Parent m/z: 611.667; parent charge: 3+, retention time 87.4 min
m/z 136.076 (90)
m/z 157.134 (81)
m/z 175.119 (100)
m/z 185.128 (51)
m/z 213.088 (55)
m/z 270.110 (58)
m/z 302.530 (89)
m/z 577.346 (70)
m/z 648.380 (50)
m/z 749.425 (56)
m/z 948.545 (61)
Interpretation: ALITGGDSGIGAATAIAFAR [90%]
Elemental formula: C80H133N23O26; Backbone bonds with an ion: 5 of 19; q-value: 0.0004; Neutral mass: 1831.979 Da; Residues the ladder does not order: A1-L2, I3-A13, I16-A19
Ion assignments:
m/z 136.076 (90) = ?
m/z 157.134 (81) = a2
m/z 175.119 (100) = y1
m/z 185.128 (51) = b2
m/z 213.088 (55) = ?
m/z 270.110 (58) = ?
m/z 302.530 (89) = ?
m/z 577.346 (70) = y5
m/z 648.380 (50) = y6
m/z 749.425 (56) = y7
m/z 948.545 (61) = ?

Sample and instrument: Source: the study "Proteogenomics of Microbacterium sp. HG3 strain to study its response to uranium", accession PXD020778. Organism: Microbacterium sp. Sample conditions: strain: HG3. Proteolysis: trypsin. The data come from Q Exactive HF.